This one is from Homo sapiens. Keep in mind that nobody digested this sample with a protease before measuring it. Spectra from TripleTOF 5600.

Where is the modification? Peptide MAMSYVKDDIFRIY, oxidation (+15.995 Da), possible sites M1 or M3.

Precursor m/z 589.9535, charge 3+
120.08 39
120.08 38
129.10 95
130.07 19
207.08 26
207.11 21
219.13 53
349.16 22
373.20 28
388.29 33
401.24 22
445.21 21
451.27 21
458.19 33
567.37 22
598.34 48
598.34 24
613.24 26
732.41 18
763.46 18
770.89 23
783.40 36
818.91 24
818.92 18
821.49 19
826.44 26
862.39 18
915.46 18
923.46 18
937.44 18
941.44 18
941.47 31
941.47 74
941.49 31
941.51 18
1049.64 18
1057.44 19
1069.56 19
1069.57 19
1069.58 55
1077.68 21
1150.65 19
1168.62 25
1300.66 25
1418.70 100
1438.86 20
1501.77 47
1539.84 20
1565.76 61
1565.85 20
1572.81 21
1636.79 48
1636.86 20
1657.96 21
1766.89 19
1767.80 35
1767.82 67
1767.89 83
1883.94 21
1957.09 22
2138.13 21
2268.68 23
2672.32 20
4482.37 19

M3 is the site: MAM(+15.99)SYVKDDIFRIY. Judged by y12²⁺ at 783.40, y12 at 1565.76 and y13 at 1636.79, the fit is to M3 and not to M1.

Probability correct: 98%
Fragment assignments: y3 at 451.27, y4 at 598.34, y6 at 826.44, y7 at 941.47, y8 at 1069.57, y9 at 1168.62, y11 at 1418.70, y12 at 1565.76, y12²⁺ at 783.40, y13 at 1636.79, y13²⁺ at 818.91, b9 at 1057.44, y7-H2O at 923.46, y9-H2O at 1150.65, y12-CH4SO at 1501.77, y13-CH4SO at 1572.81, precursor at 1767.82, imm. F at 120.08